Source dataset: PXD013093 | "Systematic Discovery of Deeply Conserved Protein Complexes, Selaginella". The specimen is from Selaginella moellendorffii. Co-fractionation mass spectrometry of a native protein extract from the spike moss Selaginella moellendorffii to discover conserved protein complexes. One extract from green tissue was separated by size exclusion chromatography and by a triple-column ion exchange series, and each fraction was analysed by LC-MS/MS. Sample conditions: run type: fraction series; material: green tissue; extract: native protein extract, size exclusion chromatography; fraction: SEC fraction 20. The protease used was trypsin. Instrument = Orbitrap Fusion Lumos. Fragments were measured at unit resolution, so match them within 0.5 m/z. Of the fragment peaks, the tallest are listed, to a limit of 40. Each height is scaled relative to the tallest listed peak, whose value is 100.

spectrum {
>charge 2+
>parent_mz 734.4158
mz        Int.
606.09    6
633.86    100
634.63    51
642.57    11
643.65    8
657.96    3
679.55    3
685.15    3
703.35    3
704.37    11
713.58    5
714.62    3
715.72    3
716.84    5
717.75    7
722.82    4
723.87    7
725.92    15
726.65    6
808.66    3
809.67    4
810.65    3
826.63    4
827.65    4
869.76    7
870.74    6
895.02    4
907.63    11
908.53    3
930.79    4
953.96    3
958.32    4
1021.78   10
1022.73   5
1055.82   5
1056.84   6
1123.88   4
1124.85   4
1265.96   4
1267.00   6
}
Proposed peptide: TTPLWNLPSLPTK (prob. 0.90)
Theoretical neutral mass: 1466.8133 Da
Precursor mass error: +2.5 ppm
Backbone bonds with an ion: 6 of 12
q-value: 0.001
Interpreted peaks: 633.86 y11++; 642.57 y6; 869.76 y8; 713.58 b6; 1055.82 y9; 826.63 b7; 1265.96 y11; 1123.88 b10; 809.67 b7-NH3; 808.66 b7-H2O